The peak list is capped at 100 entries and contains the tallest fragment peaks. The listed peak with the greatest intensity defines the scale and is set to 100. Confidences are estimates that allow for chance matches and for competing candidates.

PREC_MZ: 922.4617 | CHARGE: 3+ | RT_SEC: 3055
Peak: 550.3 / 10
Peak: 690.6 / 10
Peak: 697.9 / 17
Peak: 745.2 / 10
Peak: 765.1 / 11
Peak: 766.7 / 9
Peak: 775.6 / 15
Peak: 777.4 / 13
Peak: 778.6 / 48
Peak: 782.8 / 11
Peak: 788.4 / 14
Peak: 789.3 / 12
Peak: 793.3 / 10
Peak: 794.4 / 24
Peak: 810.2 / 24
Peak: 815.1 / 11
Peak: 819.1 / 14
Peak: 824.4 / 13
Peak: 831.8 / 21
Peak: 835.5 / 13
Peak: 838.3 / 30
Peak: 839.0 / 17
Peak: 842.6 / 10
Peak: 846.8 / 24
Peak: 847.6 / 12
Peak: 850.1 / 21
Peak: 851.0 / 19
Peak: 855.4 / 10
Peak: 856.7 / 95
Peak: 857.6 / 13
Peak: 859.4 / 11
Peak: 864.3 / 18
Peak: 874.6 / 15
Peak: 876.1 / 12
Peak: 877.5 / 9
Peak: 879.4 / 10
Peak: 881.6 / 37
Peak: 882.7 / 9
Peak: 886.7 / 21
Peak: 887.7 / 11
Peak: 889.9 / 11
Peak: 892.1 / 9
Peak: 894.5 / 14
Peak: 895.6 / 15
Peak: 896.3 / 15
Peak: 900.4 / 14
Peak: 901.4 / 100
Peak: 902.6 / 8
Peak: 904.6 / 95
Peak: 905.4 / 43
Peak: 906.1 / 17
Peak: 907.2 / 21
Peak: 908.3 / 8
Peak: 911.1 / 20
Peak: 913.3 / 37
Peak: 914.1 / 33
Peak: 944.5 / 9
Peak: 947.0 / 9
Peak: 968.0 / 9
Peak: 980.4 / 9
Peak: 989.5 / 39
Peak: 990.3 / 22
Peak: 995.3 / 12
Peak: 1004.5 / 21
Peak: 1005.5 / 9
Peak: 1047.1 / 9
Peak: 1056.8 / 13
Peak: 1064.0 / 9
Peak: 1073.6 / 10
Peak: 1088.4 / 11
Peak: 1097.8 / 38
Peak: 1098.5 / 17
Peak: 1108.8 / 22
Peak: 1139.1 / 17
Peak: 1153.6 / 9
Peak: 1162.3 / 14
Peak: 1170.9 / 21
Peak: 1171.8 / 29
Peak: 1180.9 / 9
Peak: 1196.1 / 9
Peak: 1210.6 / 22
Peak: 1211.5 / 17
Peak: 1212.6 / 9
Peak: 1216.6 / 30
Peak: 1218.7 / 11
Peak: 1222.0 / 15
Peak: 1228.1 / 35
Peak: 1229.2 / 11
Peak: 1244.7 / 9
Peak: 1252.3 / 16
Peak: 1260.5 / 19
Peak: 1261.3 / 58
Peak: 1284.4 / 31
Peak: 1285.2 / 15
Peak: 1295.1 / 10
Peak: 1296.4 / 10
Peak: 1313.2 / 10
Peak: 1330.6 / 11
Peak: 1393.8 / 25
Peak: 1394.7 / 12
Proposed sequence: VVLLM[+15.9949]TDGIDHPKNPDVQSISEDAR
Est. probability: 0.99
Elemental formula: C117H193N33O42S
Cleavages seen: 12 of 24
Protein match: Collagen alpha-1(XXVIII) chain (COL28A1, Q2UY09)
Position in protein: 155-179
Order not shown by the fragments: L3-M5, G8-I9, P12-K13, P15-D16, V17-Q18, S19-A24
Fragment annotation: 775.6 is b14^2; 777.4 is y7; 778.6 is y14^2; 788.4 is b7; 856.7 is y23^3; 881.6 is b16^2; 904.6 is y16^2; 989.5 is y18^2; 995.3 is b18^2; 1004.5 is y9; 1005.5 is y9 isotope; 1047.1 is y19^2; 1073.6 is b10; 1097.8 is y20^2; 1210.6 is b11; 1211.5 is b11 isotope; 1216.6 is y11; 1284.4 is y23^2; 1296.4 is b24^2; 1330.6 is y12

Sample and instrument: The sample was prepared from Homo sapiens. Experimental condition: material: decellularized left ventricular extracellular matrix (pooled). Digestion was done with trypsin. The instrument was LTQ Orbitrap, and the fragmentation method was CID. Fragments were measured at unit resolution, so match them within 0.5 m/z.